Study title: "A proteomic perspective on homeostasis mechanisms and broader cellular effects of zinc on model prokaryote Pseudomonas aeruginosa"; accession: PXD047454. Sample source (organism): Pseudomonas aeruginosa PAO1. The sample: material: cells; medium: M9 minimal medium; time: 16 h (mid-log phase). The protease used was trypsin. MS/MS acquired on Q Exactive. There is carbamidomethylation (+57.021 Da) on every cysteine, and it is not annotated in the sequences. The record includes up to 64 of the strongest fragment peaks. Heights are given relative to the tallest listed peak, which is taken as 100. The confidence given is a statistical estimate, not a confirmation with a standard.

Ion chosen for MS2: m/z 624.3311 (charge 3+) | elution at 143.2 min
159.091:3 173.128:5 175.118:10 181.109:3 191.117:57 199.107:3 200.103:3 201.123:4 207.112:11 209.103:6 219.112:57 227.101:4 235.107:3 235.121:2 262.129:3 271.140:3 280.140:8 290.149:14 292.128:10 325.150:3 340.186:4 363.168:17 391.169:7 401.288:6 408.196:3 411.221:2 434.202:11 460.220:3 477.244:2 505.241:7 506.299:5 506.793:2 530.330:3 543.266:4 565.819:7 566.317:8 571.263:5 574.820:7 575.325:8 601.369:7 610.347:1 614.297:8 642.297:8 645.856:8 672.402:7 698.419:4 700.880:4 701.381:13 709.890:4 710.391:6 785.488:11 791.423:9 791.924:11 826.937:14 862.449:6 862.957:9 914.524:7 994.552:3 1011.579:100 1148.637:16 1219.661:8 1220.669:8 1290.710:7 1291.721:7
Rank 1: FAAYQAAHPELAAELLR
P(correct): 99%
Other candidates: none found
Modified residues: none; Monoisotopic mass: 1869.9737 Da; Error: -1.2 ppm; Intensity explained: 89%; Protein's organism: Pseudomonas aeruginosa
Identified fragments:
m/z 175.118: y1
m/z 181.109: int AH-28
m/z 191.117: a2
m/z 199.107: int PE-28
m/z 200.103: int QA
m/z 207.112: int AY-28
m/z 209.103: int AH
m/z 219.112: b2
m/z 227.101: int PE
m/z 235.107: int AY
m/z 235.121: int HP
m/z 271.140: int QAA
m/z 280.140: int AAH
m/z 290.149: b3
m/z 292.128: int YQ
m/z 340.186: int PEL
m/z 363.168: int AYQ
m/z 401.288: y3
m/z 408.196: int QAAH
m/z 411.221: int PELA
m/z 434.202: int AAYQ
m/z 477.244: int HPEL
m/z 506.299: y9^2
m/z 530.330: y4
m/z 565.819: y10-18^2
m/z 566.317: y10-17^2
m/z 574.820: y10^2
m/z 575.325: y10^2 iso1
m/z 601.369: y5
m/z 610.347: y11^2
m/z 645.856: y12^2
m/z 672.402: y6
m/z 700.880: y13-18^2
m/z 701.381: y13-17^2
m/z 709.890: y13^2
m/z 710.391: y13^2 iso1
m/z 785.488: y7
m/z 791.423: y14^2
m/z 791.924: y14^2 iso1
m/z 826.937: y15^2
m/z 862.449: y16^2
m/z 862.957: y16^2 iso1
m/z 914.524: y8
m/z 994.552: y9-17
m/z 1011.579: y9
m/z 1148.637: y10
m/z 1219.661: y11
m/z 1220.669: y11 iso1
m/z 1290.710: y12
m/z 1291.721: y12 iso1